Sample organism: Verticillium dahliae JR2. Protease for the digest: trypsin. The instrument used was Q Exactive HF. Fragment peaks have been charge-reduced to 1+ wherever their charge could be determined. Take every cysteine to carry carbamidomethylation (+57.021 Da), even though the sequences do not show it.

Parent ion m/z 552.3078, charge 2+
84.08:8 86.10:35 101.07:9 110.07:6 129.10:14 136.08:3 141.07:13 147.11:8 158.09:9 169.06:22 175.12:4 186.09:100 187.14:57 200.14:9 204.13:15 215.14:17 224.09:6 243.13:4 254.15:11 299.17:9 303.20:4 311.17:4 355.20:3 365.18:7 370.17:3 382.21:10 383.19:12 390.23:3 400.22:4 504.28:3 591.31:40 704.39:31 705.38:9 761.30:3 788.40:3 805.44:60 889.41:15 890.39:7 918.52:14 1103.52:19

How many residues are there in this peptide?
Residue count: 11.

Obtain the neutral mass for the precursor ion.
1102.601 Da [(m/z − 1.00728) × 2].

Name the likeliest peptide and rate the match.
ANITISNSVGK [confident]

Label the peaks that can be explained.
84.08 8 Imm-K-NH3
86.10 35 Imm-L/I
101.07 9 ?
110.07 6 ?
129.10 14 y1-H2O
136.08 3 ?
141.07 13 ?
147.11 8 y1
158.09 9 a2
169.06 22 b2-NH3
175.12 4 ?
186.09 100 b2
187.14 57 int IT-CO
200.14 9 ?
204.13 15 y2
215.14 17 int IT
224.09 6 ?
243.13 4 ?
254.15 11 ?
299.17 9 b3
303.20 4 y3
311.17 4 ?
355.20 3 ?
365.18 7 ?
370.17 3 ?
382.21 10 b4-H2O
383.19 12 b4-NH3
390.23 3 y4
400.22 4 b4
504.28 3 y5
591.31 40 y6
704.39 31 y7
705.38 9 ?
761.30 3 ?
788.40 3 ?
805.44 60 y8
889.41 15 ?
890.39 7 ?
918.52 14 y9
1103.52 19 ?

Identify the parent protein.
non-chaperonin molecular chaperone ATPase (VDGE_30176, A0A444RR53), residues 504 to 514 (other genes whose proteins hold it: 1).

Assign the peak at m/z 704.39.
The signal at m/z 704.39 is annotated y7: the last 7 residues (ISNSVGK), charge 1+.

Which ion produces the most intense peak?
m/z 186.09 is labelled b2, which refers to the first 2 residues (AN), charge 1+.